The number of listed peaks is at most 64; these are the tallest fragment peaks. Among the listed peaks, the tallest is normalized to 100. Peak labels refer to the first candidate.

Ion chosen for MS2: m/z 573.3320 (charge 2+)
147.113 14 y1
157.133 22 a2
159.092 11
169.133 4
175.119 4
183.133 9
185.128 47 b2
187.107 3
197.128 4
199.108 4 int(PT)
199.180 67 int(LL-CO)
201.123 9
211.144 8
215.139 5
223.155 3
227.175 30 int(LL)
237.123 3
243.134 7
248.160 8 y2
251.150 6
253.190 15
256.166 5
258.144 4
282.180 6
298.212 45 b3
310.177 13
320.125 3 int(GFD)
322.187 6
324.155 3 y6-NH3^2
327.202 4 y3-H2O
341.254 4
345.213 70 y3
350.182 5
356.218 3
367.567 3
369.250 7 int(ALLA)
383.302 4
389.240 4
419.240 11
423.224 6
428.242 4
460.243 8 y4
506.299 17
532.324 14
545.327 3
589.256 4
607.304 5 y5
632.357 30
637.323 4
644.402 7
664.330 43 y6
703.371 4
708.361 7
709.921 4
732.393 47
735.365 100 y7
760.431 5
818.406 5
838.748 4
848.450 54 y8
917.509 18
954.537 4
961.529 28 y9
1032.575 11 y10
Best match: LALLAGFDPTK
How sure: 99%
Monoisotopic mass: 1144.6492 Da; Error: +0.2 ppm; Matched intensity: 62%; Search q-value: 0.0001

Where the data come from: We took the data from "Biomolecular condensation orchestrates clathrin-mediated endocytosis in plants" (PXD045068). The analysed material came from Arabidopsis thaliana. The sample: strain: PSB-D; material: cell suspension culture. Proteolysis: trypsin. The experiment used Q Exactive as its mass spectrometer.